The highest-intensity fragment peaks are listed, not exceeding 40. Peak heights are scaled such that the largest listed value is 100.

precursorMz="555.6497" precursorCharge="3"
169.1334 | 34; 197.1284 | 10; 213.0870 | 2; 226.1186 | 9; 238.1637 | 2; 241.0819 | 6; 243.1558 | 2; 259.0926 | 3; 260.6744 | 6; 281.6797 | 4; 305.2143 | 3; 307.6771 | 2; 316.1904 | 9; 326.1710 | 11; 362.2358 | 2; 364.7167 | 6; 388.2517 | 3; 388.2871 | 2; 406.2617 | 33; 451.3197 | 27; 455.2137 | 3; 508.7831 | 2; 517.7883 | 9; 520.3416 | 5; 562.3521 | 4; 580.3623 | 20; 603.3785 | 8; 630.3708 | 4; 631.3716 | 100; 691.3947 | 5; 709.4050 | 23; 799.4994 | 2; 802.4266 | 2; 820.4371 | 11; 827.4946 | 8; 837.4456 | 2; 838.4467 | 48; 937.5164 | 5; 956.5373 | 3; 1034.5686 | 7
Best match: (tmtpro)-TPQPVEEEK(tmtpro)
Est. probability: 0.99
Modifications: a TMTpro tag on the N-terminus and a TMTpro tag on K9 | Elemental formula: C61[13C]14H123N13[15N]4O24 | Bond coverage: 7 of 8 | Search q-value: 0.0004 | Observed mass: 1663.927 Da | Order not shown by the fragments: P2-Q3
Ion assignments: {"int PV-CO": 169.1334, "int PV": 197.1284, "int PQ": 226.1186, "int EE-H2O": 241.0819, "int EE": 259.0926, "y2-H2O^2": 281.6797, "intact tag": 305.2143, "int PVE": 326.1710, "b1": 406.2617, "y1": 451.3197, "int PVEE": 455.2137, "y6-H2O^2": 508.7831, "y6^2": 517.7883, "y2-H2O": 562.3521, "y2": 580.3623, "a3": 603.3785, "b3": 631.3716, "y3-H2O": 691.3947, "y3": 709.4050, "a5": 799.4994, "y4-H2O": 820.4371, "b5": 827.4946, "y4": 838.4467, "y5": 937.5164, "b6": 956.5373, "y6": 1034.5686}

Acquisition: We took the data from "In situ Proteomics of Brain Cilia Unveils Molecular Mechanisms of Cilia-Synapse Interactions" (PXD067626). Sample origin: Mus musculus. Sample details: extract: streptavidin-enriched biotinylated proteins; fraction: fraction 1. The enzyme used for digestion was trypsin. MS/MS fragmentation: HCD.